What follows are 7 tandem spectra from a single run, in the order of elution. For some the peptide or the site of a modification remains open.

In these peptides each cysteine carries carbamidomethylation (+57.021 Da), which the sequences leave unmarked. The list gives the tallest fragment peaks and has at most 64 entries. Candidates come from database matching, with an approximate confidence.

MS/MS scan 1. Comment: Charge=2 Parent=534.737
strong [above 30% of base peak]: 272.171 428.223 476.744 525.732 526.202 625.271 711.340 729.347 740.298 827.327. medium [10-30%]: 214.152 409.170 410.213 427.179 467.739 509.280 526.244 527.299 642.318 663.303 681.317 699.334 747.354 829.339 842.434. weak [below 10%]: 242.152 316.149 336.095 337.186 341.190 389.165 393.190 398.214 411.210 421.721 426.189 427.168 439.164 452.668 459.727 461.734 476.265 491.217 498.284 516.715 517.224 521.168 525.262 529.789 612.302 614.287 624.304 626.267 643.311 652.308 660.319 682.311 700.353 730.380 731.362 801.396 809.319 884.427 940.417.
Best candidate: QLSDVSS[+79.9663]PR
Confidence: 99%
Modified residues: phosphorylation on S7 | Formula: C40H70N13O19P | Calculated mass: 1067.4649 Da | Organism: Homo sapiens
Fragment assignments: 214.152 (a2+) | 242.152 (b2+) | 272.171 (y2+) | 316.149 (internal-LSD) | 341.190 (y3-H3PO4+) | 389.165 (internal-SDVS) | 421.721 (y8-H3PO4++) | 427.179 (b4-NH3+) | 428.223 (y4-H3PO4+) | 439.164 (y3+) | 525.262 (b5-H2O+) | 525.732 (p-H2O++) | 526.202 (y4+) | 526.244 (b5-NH3+) | 527.299 (y5-H3PO4+) | 612.302 (b6-H2O+) | 625.271 (y5+) | 642.318 (y6-H3PO4+) | 699.334 (b7-H3PO4+) | 729.347 (y7-H3PO4+) | 740.298 (y6+) | 809.319 (y7-H2O+) | 827.327 (y7+) | 842.434 (y8-H3PO4+) | 940.417 (y8+)

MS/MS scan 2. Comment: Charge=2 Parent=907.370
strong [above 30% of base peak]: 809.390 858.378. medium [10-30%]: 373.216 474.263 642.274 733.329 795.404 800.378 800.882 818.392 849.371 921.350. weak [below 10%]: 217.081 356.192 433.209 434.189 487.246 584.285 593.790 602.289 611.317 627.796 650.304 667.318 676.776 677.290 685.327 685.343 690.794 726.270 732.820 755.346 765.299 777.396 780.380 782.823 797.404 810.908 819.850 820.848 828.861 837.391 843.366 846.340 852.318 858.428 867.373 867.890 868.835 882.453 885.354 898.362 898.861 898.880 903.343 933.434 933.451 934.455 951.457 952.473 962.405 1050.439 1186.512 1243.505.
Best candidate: SYIS[+79.9663]PHSS[+79.9663]PSHTPTR
Confidence: 98%
Modified residues: phosphorylation on S4 and phosphorylation on S8 | Formula: C71H110N22O30P2 | Calculated mass: 1812.7233 Da | Organism: Homo sapiens
Fragment assignments: 356.192 (y3-NH3+) | 373.216 (y3+) | 433.209 (b4-H3PO4+) | 474.263 (y4+) | 611.317 (y5+) | 642.274 (y11++) | 667.318 (b6-H3PO4+) | 676.776 (y12-H3PO4++) | 733.329 (y13-H3PO4++) | 765.299 (b6+) | 777.396 (y7-H2O+) | 795.404 (y7+) | 852.318 (b7+) | 858.378 (p-H3PO4++) | 898.362 (p-H2O++) | 898.861 (p-NH3++) | 921.350 (b8-H3PO4+) | 951.457 (y9-H3PO4+) | 962.405 (y8+) | 1186.512 (y10+)

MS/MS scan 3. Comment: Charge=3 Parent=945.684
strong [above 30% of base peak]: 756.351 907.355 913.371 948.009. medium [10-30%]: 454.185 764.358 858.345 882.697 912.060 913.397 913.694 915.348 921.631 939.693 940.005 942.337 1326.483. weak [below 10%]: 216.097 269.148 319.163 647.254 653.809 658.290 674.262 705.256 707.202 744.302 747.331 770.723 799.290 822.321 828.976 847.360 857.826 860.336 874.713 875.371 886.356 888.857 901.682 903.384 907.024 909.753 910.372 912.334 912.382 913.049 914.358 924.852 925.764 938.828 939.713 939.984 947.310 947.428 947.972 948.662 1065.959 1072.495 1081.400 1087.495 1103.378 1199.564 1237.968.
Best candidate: EAAAESDRELNEDDS[+79.9663]TDCDDDVQR
Confidence: 65%
Could also be: EAAAESDRELNEDDST[+79.9663]DCDDDVQR [25%]
These differ only in where the modification sits.
Organism: Homo sapiens
Fragment assignments (first sequence): 454.185 (y7++) | 658.290 (b12++) | 674.262 (b7+) | 747.331 (y6+) | 858.345 (b16-H3PO4++) | 907.355 (y7+) | 938.828 (y15++) | 939.693 (p-H2O+++) | 940.005 (p-NH3+++) | 1072.495 (b10+) | 1081.400 (y17++)

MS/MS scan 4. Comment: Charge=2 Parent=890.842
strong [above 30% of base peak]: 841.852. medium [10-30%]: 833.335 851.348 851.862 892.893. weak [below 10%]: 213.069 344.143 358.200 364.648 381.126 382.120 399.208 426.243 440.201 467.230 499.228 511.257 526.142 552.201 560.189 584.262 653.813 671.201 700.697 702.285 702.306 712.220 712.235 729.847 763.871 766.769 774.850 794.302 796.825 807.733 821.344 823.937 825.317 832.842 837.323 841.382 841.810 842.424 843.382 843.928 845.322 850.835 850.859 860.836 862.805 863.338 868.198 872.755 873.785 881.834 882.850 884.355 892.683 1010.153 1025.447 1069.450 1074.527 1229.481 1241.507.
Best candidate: RGS[+79.9663]GSACSLLCCCGR
Confidence: 30%
Could also be: RGSGSACS[+79.9663]LLCCCGR [30%]; RGSGS[+79.9663]ACSLLCCCGR [25%]
These differ only in where the modification sits.
Organism: Homo sapiens
Fragment assignments (first sequence): 381.126 (b3+) | 552.201 (y4+) | 712.235 (y5+) | 766.769 (b13-NH3++) | 825.317 (y6+) | 841.852 (p-H3PO4++) | 881.834 (p-H2O++) | 1069.450 (b10+) | 1229.481 (b11+)

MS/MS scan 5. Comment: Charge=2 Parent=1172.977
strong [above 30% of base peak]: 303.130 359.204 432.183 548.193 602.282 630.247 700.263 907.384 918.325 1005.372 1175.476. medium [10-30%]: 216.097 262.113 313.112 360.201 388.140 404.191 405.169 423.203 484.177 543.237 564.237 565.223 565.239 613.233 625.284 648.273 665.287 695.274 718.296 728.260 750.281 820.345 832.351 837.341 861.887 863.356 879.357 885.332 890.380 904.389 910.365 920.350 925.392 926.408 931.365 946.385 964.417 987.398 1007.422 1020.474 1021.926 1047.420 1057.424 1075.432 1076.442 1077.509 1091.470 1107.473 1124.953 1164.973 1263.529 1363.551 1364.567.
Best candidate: SQSFNTDTTTSGISSMSSS[+79.9663]PSR
Confidence: 90%
Modified residues: phosphorylation on S19 | Formula: C89H146N27O43PS | Calculated mass: 2343.9526 Da | Organism: Homo sapiens
Fragment assignments: 216.097 (b2+) | 303.130 (b3+) | 359.204 (y3+) | 432.183 (b4-H2O+) | 564.237 (b5+) | 602.282 (y6-H3PO4+) | 613.233 (y5+) | 665.287 (b6+) | 700.263 (y6+) | 863.356 (b8-H2O+) | 907.384 (y9-H3PO4+) | 918.325 (y8+) | 1005.372 (y9+) | 1020.474 (y10-H3PO4+) | 1021.926 (y19++) | 1077.509 (y11-H3PO4+) | 1175.476 (y11+) | 1363.551 (y13+)

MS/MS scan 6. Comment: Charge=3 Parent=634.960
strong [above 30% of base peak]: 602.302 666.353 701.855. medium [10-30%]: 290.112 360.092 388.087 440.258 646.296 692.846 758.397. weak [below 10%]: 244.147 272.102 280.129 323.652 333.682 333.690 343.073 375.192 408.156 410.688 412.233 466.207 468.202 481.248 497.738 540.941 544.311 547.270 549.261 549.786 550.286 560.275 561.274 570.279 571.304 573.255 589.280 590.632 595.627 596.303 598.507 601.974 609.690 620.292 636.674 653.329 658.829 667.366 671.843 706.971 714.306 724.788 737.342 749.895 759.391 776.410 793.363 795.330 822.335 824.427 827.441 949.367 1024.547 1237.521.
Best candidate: S[+79.9663]GYIPSGHSLGTPEPAPR
Confidence: 85%
Could also be: SGY[+79.9663]IPSGHSLGTPEPAPR [5%]
These differ only in where the modification sits.
Modified residues: phosphorylation on S1 | Formula: C80H124N23O29P | Calculated mass: 1901.8673 Da | Organism: Homo sapiens
Fragment assignments (first sequence): 290.112 (b3-H3PO4+) | 333.682 (y6++) | 360.092 (a3+) | 388.087 (b3+) | 440.258 (y4+) | 570.279 (b12-H3PO4++) | 602.302 (p-H3PO4+++) | 653.329 (y13++) | 666.353 (y6+) | 692.846 (y14-H2O++) | 701.855 (y14++) | 758.397 (y15++) | 824.427 (y8+) | 1024.547 (y10+) | 1237.521 (b12+)

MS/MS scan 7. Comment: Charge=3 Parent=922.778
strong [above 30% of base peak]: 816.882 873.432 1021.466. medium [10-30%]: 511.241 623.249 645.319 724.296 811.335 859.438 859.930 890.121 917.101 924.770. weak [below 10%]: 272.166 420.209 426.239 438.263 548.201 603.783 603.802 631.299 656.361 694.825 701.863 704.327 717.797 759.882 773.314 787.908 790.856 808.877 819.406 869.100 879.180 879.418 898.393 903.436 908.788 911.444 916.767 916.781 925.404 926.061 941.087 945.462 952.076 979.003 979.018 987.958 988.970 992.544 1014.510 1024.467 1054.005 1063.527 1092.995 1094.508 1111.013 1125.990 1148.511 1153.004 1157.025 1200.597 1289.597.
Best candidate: LGTLAQLHASHCLDDLPLSTPSS[+79.9663]PR
Confidence: 75%
Could also be: LGTLAQLHASHCLDDLPLSTPS[+79.9663]SPR [10%]
These differ only in where the modification sits.
Organism: Homo sapiens
Fragment assignments (first sequence): 272.166 (y2+) | 438.263 (b5-H2O+) | 511.241 (y9++) | 623.249 (y5+) | 645.319 (b12++) | 701.863 (b13++) | 724.296 (y6+) | 811.335 (y7+) | 816.882 (b15++) | 873.432 (b16++) | 890.121 (p-H3PO4+++) | 916.781 (p-H2O+++) | 917.101 (p-NH3+++) | 992.544 (b10+) | 1021.466 (y9+) | 1063.527 (b20-H2O++) | 1289.597 (y23-H2O++)

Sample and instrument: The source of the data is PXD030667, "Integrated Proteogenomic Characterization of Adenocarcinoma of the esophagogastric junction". Sample origin: Homo sapiens. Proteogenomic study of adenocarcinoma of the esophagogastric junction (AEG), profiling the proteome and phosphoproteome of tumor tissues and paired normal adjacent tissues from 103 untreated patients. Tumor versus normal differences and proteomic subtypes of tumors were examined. Digestion enzyme: trypsin. Note that the instrument was autoflex.